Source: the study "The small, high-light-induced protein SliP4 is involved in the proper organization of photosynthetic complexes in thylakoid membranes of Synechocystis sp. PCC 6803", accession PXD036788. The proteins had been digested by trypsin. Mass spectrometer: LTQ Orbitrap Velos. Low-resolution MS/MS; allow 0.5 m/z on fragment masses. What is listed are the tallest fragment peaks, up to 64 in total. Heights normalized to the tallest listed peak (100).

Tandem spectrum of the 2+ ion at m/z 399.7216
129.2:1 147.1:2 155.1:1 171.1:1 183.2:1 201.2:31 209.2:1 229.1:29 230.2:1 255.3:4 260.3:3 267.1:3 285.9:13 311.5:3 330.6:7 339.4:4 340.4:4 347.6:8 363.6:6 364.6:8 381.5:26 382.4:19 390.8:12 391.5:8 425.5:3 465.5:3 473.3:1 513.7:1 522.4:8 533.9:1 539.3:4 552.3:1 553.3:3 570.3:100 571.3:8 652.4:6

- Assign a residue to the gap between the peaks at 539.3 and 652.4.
  Spacing 113.1 -> leucine or isoleucine (L/I), residue mass 113.1.

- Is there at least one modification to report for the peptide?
  Nope.

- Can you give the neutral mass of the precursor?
  797.429 Da, which is the difference m/z − 1.00728 multiplied by 2.

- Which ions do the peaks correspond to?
  y1 (147.1); a2 (201.2); b2 (229.1); y2 (260.3); precursor-18^2 (390.8); precursor-17^2 (391.5); b5-17 (522.4); b5 (539.3); y5-17 (553.3); y5 (570.3); y5+i (571.3); b6 (652.4)

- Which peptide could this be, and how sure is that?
  DIPVNLQ
Conf.: 98%
Not ruled out: -

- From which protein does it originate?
  NAD(P)H-quinone oxidoreductase chain 4-1 (ndhD1, P32421), residues 203 to 209.

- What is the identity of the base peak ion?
  The m/z 570.3 peak is y5, meaning the last 5 residues (PVNLQ), charge 1+.

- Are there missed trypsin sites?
  There are none.